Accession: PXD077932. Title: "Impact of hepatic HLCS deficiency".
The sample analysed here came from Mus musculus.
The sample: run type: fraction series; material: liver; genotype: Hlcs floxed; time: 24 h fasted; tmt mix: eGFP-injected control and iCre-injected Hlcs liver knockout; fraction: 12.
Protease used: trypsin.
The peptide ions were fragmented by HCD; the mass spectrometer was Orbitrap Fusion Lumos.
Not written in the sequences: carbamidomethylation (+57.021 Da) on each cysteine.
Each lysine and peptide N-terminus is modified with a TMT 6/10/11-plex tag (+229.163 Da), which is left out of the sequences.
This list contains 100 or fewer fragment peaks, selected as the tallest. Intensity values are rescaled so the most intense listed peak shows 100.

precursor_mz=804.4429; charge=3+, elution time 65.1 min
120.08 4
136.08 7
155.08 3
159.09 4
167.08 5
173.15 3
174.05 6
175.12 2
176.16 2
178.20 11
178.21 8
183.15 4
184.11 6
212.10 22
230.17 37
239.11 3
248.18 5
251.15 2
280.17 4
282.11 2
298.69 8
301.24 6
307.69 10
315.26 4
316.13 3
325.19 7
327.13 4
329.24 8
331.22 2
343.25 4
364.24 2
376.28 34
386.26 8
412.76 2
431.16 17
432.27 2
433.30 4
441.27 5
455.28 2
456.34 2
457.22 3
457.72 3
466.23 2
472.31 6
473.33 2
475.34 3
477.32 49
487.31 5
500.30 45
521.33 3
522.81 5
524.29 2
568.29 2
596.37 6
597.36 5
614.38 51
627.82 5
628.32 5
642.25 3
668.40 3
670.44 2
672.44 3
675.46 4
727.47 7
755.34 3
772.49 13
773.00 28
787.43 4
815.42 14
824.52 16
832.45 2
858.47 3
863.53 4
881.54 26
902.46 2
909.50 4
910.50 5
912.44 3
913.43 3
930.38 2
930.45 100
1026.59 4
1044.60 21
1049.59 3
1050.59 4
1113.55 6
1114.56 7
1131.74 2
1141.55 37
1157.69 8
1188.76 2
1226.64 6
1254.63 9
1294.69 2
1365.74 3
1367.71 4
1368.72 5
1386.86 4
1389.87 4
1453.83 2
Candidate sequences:
* VGNPW[Dioxidation]DPNILYGPLHTK | fairly confident
Modified residues: dioxidation on W5
Chemical formula: C106[13C]8H173N25[15N]2O30
Calculated monoisotopic mass: 2410.3051 Da
Precursor error: +0.7 ppm
Share of listed intensity explained: 76%
Bond coverage: 15 of 16
Protein: Alpha-aminoadipic semialdehyde dehydrogenase (Aldh7a1, Q9DBF1)
Taxon: Mus musculus
Precursor neutral mass: 2410.307 Da
Order not shown by the fragments: P7-N8
Fragment matches: 930.45 [b6], 614.38 [y3], 477.32 [y2], 500.30 [b3], 230.17 [whole tag], 1141.55 [b8], 376.28 [y1], 881.54 [y6], 212.10 [int NP], 1044.60 [y7], 431.16 [int PW[Dioxidation]D], 824.52 [y5], 815.42 [b5], 307.69 [y3++], 1254.63 [b9], 329.24 [b1], 1157.69 [y8], 386.26 [b2], 298.69 [y3-H2O++], 136.08 [immonium Y], 325.19 [int PNI], 1114.56 [a8 13C], 727.47 [y4], 1226.64 [a9], 596.37 [y3-H2O], 1113.55 [a8], 184.11 [int NP-CO], 301.24 [a1], 472.31 [a3], 1368.72 [b10 13C], 597.36 [b4], 441.27 [y6++], 522.81 [y7++], 327.13 [int DPN], 1367.71 [b10], 1026.59 [y7-H2O], 159.09 [immonium W], 863.53 [y6-H2O], 787.43 [a5], 642.25 [int PW[Dioxidation]DPN], 913.43 [b6-NH3], 912.44 [b6-H2O], 755.34 [int PW[Dioxidation]DPNI], 239.11 [int HT], 316.13 [int PW[Dioxidation]], 155.08 [int GP], 364.24 [y4++], 902.46 [a6], 432.27 [y6-H2O++], 251.15 [int LH], 412.76 [y5++]